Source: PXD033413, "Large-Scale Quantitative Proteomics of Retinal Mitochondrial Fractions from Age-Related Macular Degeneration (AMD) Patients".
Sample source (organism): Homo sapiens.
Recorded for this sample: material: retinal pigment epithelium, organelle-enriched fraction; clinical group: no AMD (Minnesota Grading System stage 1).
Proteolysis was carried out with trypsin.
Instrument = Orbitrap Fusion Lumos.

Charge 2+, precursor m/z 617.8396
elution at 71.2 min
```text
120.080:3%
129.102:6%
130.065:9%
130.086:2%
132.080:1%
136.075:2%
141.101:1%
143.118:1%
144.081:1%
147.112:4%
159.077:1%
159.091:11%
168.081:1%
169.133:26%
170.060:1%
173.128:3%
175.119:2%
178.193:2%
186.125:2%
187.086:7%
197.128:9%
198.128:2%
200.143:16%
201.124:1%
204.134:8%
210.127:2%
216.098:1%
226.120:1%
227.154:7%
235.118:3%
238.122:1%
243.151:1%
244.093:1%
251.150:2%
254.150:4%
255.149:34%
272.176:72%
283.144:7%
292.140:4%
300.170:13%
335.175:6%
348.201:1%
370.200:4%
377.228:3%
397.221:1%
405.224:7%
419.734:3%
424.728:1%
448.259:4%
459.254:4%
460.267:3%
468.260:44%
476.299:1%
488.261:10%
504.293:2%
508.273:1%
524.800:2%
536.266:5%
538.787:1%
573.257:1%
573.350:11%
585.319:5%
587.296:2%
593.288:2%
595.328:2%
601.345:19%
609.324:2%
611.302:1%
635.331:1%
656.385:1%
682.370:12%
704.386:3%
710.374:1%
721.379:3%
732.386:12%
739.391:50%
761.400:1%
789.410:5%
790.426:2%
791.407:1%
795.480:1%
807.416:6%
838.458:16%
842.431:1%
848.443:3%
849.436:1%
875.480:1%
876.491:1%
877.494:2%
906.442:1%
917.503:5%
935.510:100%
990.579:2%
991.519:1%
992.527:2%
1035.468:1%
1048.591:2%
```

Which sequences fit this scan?
WLPVGPHIMGK
Confidence: confident, 99%

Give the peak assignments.
147.112,y1
204.134,y2
335.175,y3
448.259,y4
585.319,y5
682.370,y6
739.391,y7
370.200,y7^2
838.458,y8
419.734,y8^2
935.510,y9
468.260,y9^2
1048.591,y10
524.800,y10^2
300.170,b2
397.221,b3
129.102,y1-H2O
130.086,y1-NH3
186.125,y2-H2O
272.176,a2
609.324,precursor-NH3^2
169.133,int PV-CO
197.128,int PV
235.118,int PH
251.150,int HI
254.150,int PVG
292.140,int GPH
348.201,int PHI
405.224,int GPHI
488.261,int PVGPH
536.266,int PHIMG
601.345,int PVGPHI
159.091,immonium W

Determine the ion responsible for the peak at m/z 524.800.
mz=524.800; ion=y10^2; description=the last 10 residues (LPVGPHIMGK), charge 2+